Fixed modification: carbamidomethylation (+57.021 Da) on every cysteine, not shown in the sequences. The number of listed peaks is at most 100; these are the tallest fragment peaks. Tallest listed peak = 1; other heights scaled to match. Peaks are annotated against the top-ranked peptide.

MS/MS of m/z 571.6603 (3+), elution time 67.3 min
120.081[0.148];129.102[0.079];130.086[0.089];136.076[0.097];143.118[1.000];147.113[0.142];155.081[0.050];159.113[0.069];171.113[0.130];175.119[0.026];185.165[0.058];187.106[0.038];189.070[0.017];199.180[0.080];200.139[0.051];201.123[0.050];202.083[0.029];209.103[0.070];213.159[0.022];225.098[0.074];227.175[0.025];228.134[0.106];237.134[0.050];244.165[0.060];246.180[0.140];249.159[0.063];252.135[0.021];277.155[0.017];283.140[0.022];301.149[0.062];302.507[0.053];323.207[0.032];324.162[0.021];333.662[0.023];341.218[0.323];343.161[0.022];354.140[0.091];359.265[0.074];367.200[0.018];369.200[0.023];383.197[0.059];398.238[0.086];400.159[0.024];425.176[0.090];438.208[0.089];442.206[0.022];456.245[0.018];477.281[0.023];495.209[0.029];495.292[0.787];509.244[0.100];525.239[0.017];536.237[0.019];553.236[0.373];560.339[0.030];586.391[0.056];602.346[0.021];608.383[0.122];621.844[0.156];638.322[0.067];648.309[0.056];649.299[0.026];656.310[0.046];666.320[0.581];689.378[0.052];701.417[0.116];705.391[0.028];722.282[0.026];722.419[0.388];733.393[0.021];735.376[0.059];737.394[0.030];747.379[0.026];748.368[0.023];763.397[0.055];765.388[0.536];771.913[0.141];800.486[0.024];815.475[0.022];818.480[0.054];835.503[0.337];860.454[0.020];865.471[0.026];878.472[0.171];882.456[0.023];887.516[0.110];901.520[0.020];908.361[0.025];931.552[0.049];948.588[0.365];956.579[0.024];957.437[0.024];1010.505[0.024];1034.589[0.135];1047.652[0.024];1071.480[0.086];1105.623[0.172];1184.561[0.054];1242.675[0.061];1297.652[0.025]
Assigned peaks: 147.113 [y(1)+ +K] | 244.165 [y(2)+ +P] | 341.218 [y(3)+ +P] | 171.113 [y(3)++] | 398.238 [y(4)+ +G] | 495.292 [y(5)+ +P] | 722.419 [y(7)+ +NL] | 835.503 [y(8)+ +L] | 948.588 [y(9)+ +I] | 1047.652 [y(10)+ +V] | 225.098 [b(2)+ +SH] | 354.140 [b(3)+ +E] | 425.176 [b(4)+ +A] | 553.236 [b(5)+ +Q] | 666.320 [b(6)+ +L] | 333.662 [b(6)++] | 765.388 [b(7)+ +V] | 383.197 [b(7)++] | 878.472 [b(8)+ +I] | 129.102 [y(1)-H2O+] | 130.086 [y(1)-NH3+] | 323.207 [y(3)-H2O+] | 705.391 [y(7)-NH3+] | 818.480 [y(8)-NH3+] | 931.552 [y(9)-NH3+] | 648.309 [b(6)-H2O+] | 649.299 [b(6)-NH3+] | 747.379 [b(7)-H2O+] | 748.368 [b(7)-NH3+] | 860.454 [b(8)-H2O+] | 525.239 [a(5)+] | 638.322 [a(6)+] | 737.394 [a(7)+] | 155.081 [int. PG] | 185.165 [int. LV-CO] | 199.180 [int. IL-CO] | 200.139 [int. LN-CO] | 213.159 [int. LV] | 227.175 [int. IL] | 228.134 [int. LN] | 252.135 [int. PGP]
Plausible peptides: {"SHEAQLVILNLPGPPK": 0.99}
Modified residues: none; Matched intensity: 57%; Backbone bonds with an ion: 13 of 15; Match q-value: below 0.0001

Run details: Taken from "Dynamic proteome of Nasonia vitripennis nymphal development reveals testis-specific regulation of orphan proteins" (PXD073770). Organism: Nasonia vitripennis. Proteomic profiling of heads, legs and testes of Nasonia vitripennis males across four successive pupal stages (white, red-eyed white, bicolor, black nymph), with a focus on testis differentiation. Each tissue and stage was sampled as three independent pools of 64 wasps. The digesting enzyme was trypsin. Recorded on Q Exactive HF.